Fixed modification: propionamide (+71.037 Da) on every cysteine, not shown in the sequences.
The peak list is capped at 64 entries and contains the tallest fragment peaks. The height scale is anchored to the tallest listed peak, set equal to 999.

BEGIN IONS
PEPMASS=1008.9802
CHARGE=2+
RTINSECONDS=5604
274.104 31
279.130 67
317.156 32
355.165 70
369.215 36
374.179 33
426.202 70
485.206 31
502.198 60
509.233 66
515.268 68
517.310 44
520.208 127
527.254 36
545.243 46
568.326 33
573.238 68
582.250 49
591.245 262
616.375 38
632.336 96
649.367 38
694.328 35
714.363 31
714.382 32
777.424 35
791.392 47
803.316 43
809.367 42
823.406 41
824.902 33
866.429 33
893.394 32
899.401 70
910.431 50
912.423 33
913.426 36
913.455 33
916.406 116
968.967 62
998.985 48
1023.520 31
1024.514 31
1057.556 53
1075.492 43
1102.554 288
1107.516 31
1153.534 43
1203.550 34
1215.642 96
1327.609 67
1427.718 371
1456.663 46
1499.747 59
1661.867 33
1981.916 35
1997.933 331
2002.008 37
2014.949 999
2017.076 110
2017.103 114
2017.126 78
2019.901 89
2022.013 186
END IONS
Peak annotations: 517.310 y5 | 632.336 y6 | 1102.554 y10 | 1215.642 y11 | 1427.718 y13 | 714.363 y13²⁺ | 823.406 y15²⁺ | 355.165 b4-NH3 | 502.198 b5-NH3 | 573.238 b6-NH3
Peptide call: NGTVM(+15.99)APDLPEMLDLAGTR
How sure: 0.90
Modified residues: oxidation on M5; Elemental formula: C84H141N23O30S2; Precursor error: -9.8 ppm; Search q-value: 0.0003

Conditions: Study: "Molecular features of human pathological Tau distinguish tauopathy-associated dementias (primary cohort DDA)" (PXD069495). Taxonomy: Homo sapiens. Experimental condition: material: cerebral cortex; clinical group: chronic traumatic encephalopathy; extract: sarkosyl-insoluble fraction. Digested with trypsin. Measurements were performed with timsTOF Pro as the instrument.